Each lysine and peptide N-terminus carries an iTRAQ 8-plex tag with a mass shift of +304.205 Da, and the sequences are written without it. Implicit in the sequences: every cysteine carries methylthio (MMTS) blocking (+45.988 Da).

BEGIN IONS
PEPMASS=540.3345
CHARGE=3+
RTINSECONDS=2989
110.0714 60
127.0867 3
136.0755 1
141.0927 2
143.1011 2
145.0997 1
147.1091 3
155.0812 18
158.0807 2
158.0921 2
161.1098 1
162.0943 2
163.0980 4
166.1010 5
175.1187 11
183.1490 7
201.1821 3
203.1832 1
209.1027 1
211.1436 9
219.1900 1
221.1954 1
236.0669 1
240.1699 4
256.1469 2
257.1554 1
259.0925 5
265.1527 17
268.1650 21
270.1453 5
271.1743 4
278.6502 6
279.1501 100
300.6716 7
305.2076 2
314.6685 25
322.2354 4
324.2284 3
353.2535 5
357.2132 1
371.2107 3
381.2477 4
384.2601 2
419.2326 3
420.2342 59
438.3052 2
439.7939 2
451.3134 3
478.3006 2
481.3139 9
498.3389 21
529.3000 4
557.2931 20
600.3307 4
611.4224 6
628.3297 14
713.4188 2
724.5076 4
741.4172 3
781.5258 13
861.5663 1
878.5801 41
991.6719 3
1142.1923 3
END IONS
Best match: DHALPGLLPLLR
Conf.: 0.99
Also possible: nothing close
PTMs: only the fixed ones; Chemical formula: C68[13C]7H127N20[15N]O18; Theoretical neutral mass: 1617.9873 Da; Precursor error: -3.5 ppm; Explained intensity: 84%; Backbone bonds with an ion: 9 of 11; Neutral mass: 1617.982 Da; Order taken from the database: P9-L11
Matched peaks: b2++ (279.1501); H immonium (110.0714); b1 (420.2342); y8 (878.5801); b3++ (314.6685); y4 (498.3389); internal LPG (268.1650); b2 (557.2931); internal PG (155.0812); b3 (628.3297); y7 (781.5258); y1 (175.1187); y4-NH3 (481.3139); internal LP (211.1436); internal LP-CO (183.1490); y5 (611.4224); b2-H2O++ (270.1453); y6 (724.5076); y2-NH3 (271.1743); a2 (529.3000); a3 (600.3307); internal LPGL (381.2477); y9 (991.6719); internal LLP (324.2284); internal PG-CO (127.0867); b4 (741.4172); b4++ (371.2107); y8++ (439.7939); internal PGLLP (478.3006); y3-NH3 (384.2601); y1-NH3 (158.0921); a4 (713.4188); y8-NH3 (861.5663); internal HA (209.1027)

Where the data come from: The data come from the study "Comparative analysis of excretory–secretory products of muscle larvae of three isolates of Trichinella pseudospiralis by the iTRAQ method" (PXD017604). The sample was taken from Trichinella pseudospiralis. Experimental condition: material: excretory-secretory products of muscle larvae; time: muscle larva stage; isolates mixed: USA, Australia, Russia (2 channels each). Proteins were digested with trypsin. Recorded on Q Exactive.